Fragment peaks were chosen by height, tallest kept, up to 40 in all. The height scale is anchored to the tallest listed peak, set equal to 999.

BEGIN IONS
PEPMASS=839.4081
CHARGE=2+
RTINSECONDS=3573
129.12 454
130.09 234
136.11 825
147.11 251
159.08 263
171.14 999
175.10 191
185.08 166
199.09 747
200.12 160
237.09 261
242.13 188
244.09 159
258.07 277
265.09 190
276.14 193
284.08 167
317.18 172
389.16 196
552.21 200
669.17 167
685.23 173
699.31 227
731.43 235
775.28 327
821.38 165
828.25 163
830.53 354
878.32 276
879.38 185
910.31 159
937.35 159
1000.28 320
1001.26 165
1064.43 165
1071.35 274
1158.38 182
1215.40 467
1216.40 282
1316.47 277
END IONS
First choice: VVYTGSAD[+57.0215]EFYIEK
Probability: 75%
Close rivals: VVYTGSADE[+57.0215]FYIEK (15%)
Localization is not certain.
Source protein: Protein disulfide-isomerase (A0A913YKW8)
Position in protein: 1052-1065
Protein's organism: Exaiptasia diaphana
Measured neutral mass: 1676.802 Da
Peak labels (best match): {"y1-H2O": 129.12, "imm Y": 136.11, "y1": 147.11, "a2": 171.14, "b2": 199.09, "y2-H2O": 258.07, "y2": 276.14, "y3": 389.16, "y4": 552.21, "y5": 699.31, "y12-H2O^2": 731.43, "y6": 828.25, "precursor-H2O^2": 830.53, "y7": 1000.28, "y7 isotope": 1001.26, "y8": 1071.35, "y9": 1158.38, "y10": 1215.40, "y10 isotope": 1216.40, "y11": 1316.47}

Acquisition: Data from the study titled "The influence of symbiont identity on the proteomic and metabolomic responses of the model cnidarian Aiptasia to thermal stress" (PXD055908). The sample was sourced from Exaiptasia diaphana. Sample details: material: host tissue fraction (symbionts removed). The sample was digested using trypsin. Fragmentation by HCD; spectra measured on Orbitrap Fusion Lumos. Fragment tolerance: 0.5 m/z.